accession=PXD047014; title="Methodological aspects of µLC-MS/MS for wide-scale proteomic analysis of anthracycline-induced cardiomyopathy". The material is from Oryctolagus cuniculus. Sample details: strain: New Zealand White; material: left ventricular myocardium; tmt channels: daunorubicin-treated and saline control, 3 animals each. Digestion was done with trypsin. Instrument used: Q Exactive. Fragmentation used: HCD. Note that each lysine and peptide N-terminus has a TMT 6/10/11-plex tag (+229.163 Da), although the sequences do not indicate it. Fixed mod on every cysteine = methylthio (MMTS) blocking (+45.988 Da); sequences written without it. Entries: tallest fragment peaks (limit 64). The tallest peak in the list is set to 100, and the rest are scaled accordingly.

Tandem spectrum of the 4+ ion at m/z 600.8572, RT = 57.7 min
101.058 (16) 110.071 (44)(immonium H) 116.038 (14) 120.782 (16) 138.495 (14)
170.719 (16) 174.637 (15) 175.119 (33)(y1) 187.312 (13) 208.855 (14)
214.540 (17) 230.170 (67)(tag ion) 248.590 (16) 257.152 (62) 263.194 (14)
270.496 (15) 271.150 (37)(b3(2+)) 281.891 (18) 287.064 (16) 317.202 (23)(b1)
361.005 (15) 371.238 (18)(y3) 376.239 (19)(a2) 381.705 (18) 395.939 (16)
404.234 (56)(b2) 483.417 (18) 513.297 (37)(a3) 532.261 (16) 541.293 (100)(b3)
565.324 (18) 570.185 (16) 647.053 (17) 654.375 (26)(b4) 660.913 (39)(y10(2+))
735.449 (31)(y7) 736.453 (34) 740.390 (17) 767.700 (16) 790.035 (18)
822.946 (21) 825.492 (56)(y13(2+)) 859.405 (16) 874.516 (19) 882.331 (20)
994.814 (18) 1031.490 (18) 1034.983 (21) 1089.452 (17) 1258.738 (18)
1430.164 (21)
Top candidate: SSHLPTEVVEKPPAVPVR (99%)
PTMs: only the fixed ones
Chemical formula: C103[13C]8H184N26[15N]2O30
Monoisotopic mass: 2399.3942 Da
Precursor mass error: +2.3 ppm
Cleavages seen: 9 of 17
Taxon: Oryctolagus cuniculus
Precursor neutral mass: 2399.400 Da
Stretches of unproven order: T6-V8, V9-K11, P12-V15, P16-V17